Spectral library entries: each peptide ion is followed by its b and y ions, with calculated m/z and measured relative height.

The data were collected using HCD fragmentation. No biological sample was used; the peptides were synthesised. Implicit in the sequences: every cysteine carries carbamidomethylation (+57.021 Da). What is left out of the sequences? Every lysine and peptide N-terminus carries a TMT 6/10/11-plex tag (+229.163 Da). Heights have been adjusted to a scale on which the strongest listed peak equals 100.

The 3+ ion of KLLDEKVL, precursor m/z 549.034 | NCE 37
  x: 132.102 | height: 1 | ann: y1
  x: 231.170 | height: 6 | ann: y2
  x: 294.218 | height: 28 | ann: b1++
  x: 294.718 | height: 7 | ann: y3++
  x: 350.760 | height: 36 | ann: b2++
  x: 407.302 | height: 26 | ann: b3++
  x: 464.815 | height: 100 | ann: b4++
  x: 529.337 | height: 22 | ann: b5++
  x: 529.837 | height: 10 | ann: y7++
  x: 587.428 | height: 10 | ann: b1
  x: 588.428 | height: 17 | ann: y3
  x: 700.512 | height: 3 | ann: b2
  x: 707.965 | height: 3 | ann: b6++
  x: 717.471 | height: 33 | ann: y4
  x: 813.596 | height: 3 | ann: b3
  x: 832.498 | height: 17 | ann: y5
  x: 928.623 | height: 8 | ann: b4
  x: 945.582 | height: 9 | ann: y6
  x: 1057.666 | height: 4 | ann: b5
  x: 1058.666 | height: 10 | ann: y7

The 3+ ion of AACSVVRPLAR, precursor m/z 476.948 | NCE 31
  x: 175.119 | height: 88 | ann: y1
  x: 228.650 | height: 10 | ann: y4++
  x: 246.156 | height: 3 | ann: y2
  x: 301.207 | height: 9 | ann: b1
  x: 306.701 | height: 3 | ann: y5++
  x: 356.235 | height: 5 | ann: y6++
  x: 359.240 | height: 4 | ann: y3
  x: 372.244 | height: 13 | ann: b2
  x: 405.769 | height: 4 | ann: y7++
  x: 449.285 | height: 5 | ann: y8++
  x: 456.293 | height: 97 | ann: y4
  x: 487.276 | height: 47 | ann: b7++
  x: 529.300 | height: 7 | ann: y9++
  x: 532.275 | height: 25 | ann: b3
  x: 564.819 | height: 26 | ann: y10++
  x: 592.345 | height: 45 | ann: b9++
  x: 619.307 | height: 68 | ann: b4
  x: 627.863 | height: 100 | ann: b10++
  x: 718.376 | height: 51 | ann: b5
  x: 817.444 | height: 13 | ann: b6

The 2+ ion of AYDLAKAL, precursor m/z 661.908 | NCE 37
  x: 301.207 | height: 49 | ann: b1
  x: 464.271 | height: 20 | ann: b2
  x: 560.397 | height: 23 | ann: y3
  x: 560.842 | height: 57 | ann: b6++
  x: 579.298 | height: 100 | ann: b3
  x: 596.361 | height: 36 | ann: b7++
  x: 631.434 | height: 25 | ann: y4
  x: 692.382 | height: 25 | ann: b4
  x: 744.518 | height: 45 | ann: y5
  x: 763.419 | height: 29 | ann: b5
  x: 859.545 | height: 15 | ann: y6
  x: 1022.608 | height: 21 | ann: y7

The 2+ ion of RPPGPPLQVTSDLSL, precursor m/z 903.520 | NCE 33
  x: 219.134 | height: 4 | ann: y2
  x: 386.271 | height: 13 | ann: b1
  x: 472.798 | height: 1 | ann: b7++
  x: 536.827 | height: 8 | ann: b8++
  x: 586.361 | height: 6 | ann: b9++
  x: 636.885 | height: 7 | ann: b10++
  x: 637.398 | height: 5 | ann: b4
  x: 680.401 | height: 4 | ann: b11++
  x: 737.914 | height: 100 | ann: b12++
  x: 794.456 | height: 20 | ann: b13++
  x: 837.972 | height: 19 | ann: b14++
  x: 944.588 | height: 1 | ann: b7
  x: 1072.646 | height: 2 | ann: b8
  x: 1169.641 | height: 1 | ann: y11
  x: 1171.715 | height: 2 | ann: b9
  x: 1272.763 | height: 1 | ann: b10
  x: 1420.768 | height: 4 | ann: y14
  x: 1474.822 | height: 3 | ann: b12

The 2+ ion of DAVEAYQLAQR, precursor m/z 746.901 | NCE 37
  x: 175.119 | height: 64 | ann: y1
  x: 303.178 | height: 11 | ann: y2
  x: 345.197 | height: 71 | ann: b1
  x: 374.215 | height: 12 | ann: y3
  x: 416.234 | height: 51 | ann: b2
  x: 487.299 | height: 23 | ann: y4
  x: 515.303 | height: 40 | ann: b3
  x: 615.357 | height: 8 | ann: y5
  x: 644.345 | height: 69 | ann: b4
  x: 715.382 | height: 100 | ann: b5
  x: 778.421 | height: 11 | ann: y6
  x: 849.458 | height: 35 | ann: y7
  x: 878.446 | height: 44 | ann: b6
  x: 978.500 | height: 33 | ann: y8
  x: 1006.504 | height: 45 | ann: b7
  x: 1077.569 | height: 17 | ann: y9
  x: 1119.588 | height: 11 | ann: b8
  x: 1148.606 | height: 54 | ann: y10
  x: 1190.625 | height: 7 | ann: b9
  x: 1318.684 | height: 10 | ann: b10

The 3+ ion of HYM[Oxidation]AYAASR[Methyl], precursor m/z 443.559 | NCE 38
  x: 184.118 | height: 6 | ann: b1++
  x: 189.135 | height: 21 | ann: y1
  x: 265.650 | height: 29 | ann: b2++
  x: 276.167 | height: 7 | ann: y2
  x: 339.168 | height: 42 | ann: b3++
  x: 347.204 | height: 24 | ann: y3
  x: 367.229 | height: 100 | ann: b1
  x: 374.686 | height: 7 | ann: b4++
  x: 418.241 | height: 59 | ann: y4
  x: 530.292 | height: 34 | ann: b2
  x: 581.304 | height: 25 | ann: y5
  x: 652.341 | height: 20 | ann: y6
  x: 677.328 | height: 6 | ann: b3
  x: 748.365 | height: 4 | ann: b4